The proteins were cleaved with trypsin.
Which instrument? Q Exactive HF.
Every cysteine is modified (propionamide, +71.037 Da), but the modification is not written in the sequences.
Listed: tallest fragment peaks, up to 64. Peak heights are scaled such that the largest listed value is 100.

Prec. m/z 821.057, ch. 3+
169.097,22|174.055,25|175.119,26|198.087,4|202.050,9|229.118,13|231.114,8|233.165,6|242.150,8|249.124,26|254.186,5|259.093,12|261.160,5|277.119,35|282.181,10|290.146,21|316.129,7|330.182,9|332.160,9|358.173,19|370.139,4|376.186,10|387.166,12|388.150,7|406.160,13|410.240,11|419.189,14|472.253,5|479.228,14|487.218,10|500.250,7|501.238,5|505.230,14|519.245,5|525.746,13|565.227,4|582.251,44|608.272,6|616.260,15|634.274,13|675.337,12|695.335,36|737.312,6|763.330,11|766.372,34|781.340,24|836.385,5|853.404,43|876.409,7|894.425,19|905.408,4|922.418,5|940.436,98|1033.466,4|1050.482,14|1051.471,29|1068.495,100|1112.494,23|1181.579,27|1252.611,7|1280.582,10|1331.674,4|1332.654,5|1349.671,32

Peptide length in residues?
It contains 20 residues.

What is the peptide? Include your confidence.
EFVEEFIW(+31.99)PAIQSSALYEDR (good, 90%)

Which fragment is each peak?
y9 (1068.495); y8 (940.436); y4 (582.251); y7 (853.404); y5 (695.335); b2 (277.119); y6 (766.372); y12 (1349.671); y9-NH3 (1051.471); y10 (1181.579); a2 (249.124); y1 (175.119); b6 (781.340); b8 (1112.494); PA internal (169.097); y2 (290.146); b3-H2O (358.173); b7 (894.425); b5-H2O (616.260); y3 (419.189); b4 (505.230); FIW(+31.99) internal (479.228); y9-H2O (1050.482); EEF internal (406.160); b5 (634.274); VE internal (229.118); y9-H2O(2+) (525.746); W(+31.99)PA internal (387.166); EE internal (259.093); y12(2+) (675.337); PAIQ internal (410.240); b6-H2O (763.330); b10 (1280.582); b4-H2O (487.218); b3 (376.186); PAI internal (282.181); IW(+31.99) internal (332.160); IQ internal (242.150); IW(+31.99)PA internal (500.250); y11 (1252.611); W(+31.99)P internal (316.129); EEF-H2O internal (388.150); b7-H2O (876.409); FI-CO internal (233.165); EFIW(+31.99) internal (608.272); y12-NH3 (1332.654); EEFI internal (519.245); y8-H2O (922.418); FI internal (261.160); y7-NH3 (836.385); y4-NH3 (565.227)

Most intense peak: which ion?
The identity of the m/z 1068.495 peak is y9: the last 9 residues (QSSALYEDR), charge 1+.

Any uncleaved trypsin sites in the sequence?
None.

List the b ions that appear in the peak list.
b2, b3, b4, b5, b6, b7, b8 and b10.